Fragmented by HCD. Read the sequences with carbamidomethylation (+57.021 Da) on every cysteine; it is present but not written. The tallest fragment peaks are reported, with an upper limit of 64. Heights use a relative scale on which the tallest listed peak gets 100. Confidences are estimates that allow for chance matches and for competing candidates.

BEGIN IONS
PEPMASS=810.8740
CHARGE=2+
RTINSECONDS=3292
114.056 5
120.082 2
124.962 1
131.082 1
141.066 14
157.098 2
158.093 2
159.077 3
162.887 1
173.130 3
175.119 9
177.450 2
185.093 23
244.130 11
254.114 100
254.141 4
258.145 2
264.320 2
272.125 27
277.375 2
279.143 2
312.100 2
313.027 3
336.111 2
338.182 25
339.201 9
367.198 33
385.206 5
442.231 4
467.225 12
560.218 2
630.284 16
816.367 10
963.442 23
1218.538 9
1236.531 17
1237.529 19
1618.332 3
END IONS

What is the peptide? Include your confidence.
1) [+42.0106]-AASIGTDFWYEYR (prob. 0.99)

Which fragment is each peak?
b_3-H2O (254.11) | b_4-H2O (367.20) | b_3 (272.13) | y_2 (338.18) | y_6 (963.44) | b_2 (185.09) | y_9 isotope (1237.53) | y_9 (1236.53) | y_4 (630.28) | int AS-H2O (141.07) | y_3 (467.23) | a_3 (244.13) | y_5 (816.37) | y_9-H2O (1218.54) | y_1 (175.12) | b_1 (114.06) | b_4 (385.21) | b_5 (442.23) | int AS (159.08) | int SIG (258.15) | imm F (120.08) | y_1-NH3 (158.09) | a_2 (157.10) | int AS-CO (131.08)

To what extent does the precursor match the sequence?
From the calculated m/z, 810.8701, an error of +4.8 ppm follows.

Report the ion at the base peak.
m/z 254.114 is identified as b_3-H2O, representing the first 3 residues (AAS), charge 1+ after loss of water.